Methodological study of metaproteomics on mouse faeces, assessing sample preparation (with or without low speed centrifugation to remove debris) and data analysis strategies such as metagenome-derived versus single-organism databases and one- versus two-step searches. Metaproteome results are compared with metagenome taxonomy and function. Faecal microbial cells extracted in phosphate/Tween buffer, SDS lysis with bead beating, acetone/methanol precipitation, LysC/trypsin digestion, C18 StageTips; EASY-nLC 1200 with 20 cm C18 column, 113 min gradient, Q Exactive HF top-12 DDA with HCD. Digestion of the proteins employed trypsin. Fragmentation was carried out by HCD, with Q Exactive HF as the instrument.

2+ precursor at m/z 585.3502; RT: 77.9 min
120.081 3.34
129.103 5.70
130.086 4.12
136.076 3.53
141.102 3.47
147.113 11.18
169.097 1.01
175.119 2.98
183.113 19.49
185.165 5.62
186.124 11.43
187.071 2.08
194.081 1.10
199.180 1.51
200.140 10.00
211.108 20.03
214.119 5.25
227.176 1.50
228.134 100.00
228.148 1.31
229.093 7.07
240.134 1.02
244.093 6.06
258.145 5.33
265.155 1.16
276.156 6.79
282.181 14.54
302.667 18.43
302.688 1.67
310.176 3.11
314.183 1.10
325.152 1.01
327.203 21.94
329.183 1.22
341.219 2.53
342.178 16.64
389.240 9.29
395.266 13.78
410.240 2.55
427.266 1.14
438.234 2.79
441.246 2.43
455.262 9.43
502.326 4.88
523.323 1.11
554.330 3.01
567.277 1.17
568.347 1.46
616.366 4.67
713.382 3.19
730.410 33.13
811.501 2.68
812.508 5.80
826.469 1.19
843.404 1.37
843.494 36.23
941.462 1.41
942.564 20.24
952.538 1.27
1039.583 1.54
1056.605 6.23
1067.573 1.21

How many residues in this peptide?
Number of residues: 10.

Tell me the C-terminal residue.
K = lysine.

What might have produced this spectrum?
1. INVINNLLEK, 99%

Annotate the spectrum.
228.134 -> b_2, 843.494 -> y_7, 730.410 -> y_6, 327.203 -> b_3, 942.564 -> y_8, 211.108 -> b_2-NH3, 342.178 -> int(INN), 186.124 -> int(NV-CO), 147.113 -> y_1, 200.140 -> a_2, 455.262 -> int(INNL), 389.240 -> y_3, 229.093 -> int(NN), 276.156 -> y_2, 1056.605 -> y_9, 129.103 -> y_1-H2O, 258.145 -> y_2-H2O, 214.119 -> int(NV), 502.326 -> y_4, 616.366 -> y_5, 130.086 -> y_1-NH3, 713.382 -> y_6-NH3, 310.176 -> b_3-NH3, 554.330 -> b_5, 341.219 -> int(NLL), 441.246 -> int(NVIN), 1039.583 -> y_9-NH3, 199.180 -> int(LL-CO), 227.176 -> int(LL), 826.469 -> y_7-NH3

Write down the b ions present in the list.
b2, b3 and b5.